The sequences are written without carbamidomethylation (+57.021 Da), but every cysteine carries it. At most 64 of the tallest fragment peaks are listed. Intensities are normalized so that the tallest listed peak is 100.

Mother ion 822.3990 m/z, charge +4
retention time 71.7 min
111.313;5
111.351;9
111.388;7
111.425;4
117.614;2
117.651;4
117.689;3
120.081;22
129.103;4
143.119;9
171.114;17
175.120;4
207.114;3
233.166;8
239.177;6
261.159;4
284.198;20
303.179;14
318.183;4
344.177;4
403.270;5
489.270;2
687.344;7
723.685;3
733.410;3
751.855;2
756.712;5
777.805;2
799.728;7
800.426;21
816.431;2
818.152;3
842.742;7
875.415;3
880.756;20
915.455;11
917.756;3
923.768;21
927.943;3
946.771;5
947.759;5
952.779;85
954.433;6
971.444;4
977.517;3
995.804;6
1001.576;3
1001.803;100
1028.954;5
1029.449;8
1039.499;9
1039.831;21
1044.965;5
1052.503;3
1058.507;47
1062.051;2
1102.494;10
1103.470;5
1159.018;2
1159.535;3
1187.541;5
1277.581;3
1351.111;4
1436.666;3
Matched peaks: 175.120: y1 +R; 303.179: y2 +Q; 687.344: y6; 344.177: y6^2; 800.426: y7 +L; 915.455: y8 +D; 927.943: y16^2; 723.685: y19^3 +TGR; 756.712: y20^3 +V; 799.728: y21^3 +E; 842.742: y22^3 +E; 880.756: y23^3 +N; 923.768: y24^3 +E; 952.779: y25^3 +S; 1001.803: y26^3 +F; 1039.499: y27^3 +I; 1058.507: y28^3 +G; 171.114: b2 +IG; 284.198: b3 +I; 1159.535: y10-H2O; 751.855: y13-NH3^2; 143.119: a2; 818.152: p-NH3^4; 233.166: internal IF-CO; 261.159: internal IF; 318.183: internal GIF; 120.081: imm F; 1039.831: y27^3 M+1
Call: IGIFSENEEVTGRAYTGREFDDLPSAEQR, 99%
Calculated monoisotopic mass: 3285.5538 Da
Share of listed intensity explained: 75%
From protein: Calcium-transporting ATPase (ATP2A1, A0ABM5GSL3)
Organism: Pogona vitticeps
Neutral mass: 3285.567 Da
Stretches of unproven order: T11-R13, A14-D21, P24-E27

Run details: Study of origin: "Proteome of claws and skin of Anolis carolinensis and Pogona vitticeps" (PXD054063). Species in the dataset: Anolis carolinensis and Pogona vitticeps. Sample conditions: material: back skin. The digestion used trypsin. The instrument in this experiment was Orbitrap Exploris 480; ions were fragmented by HCD.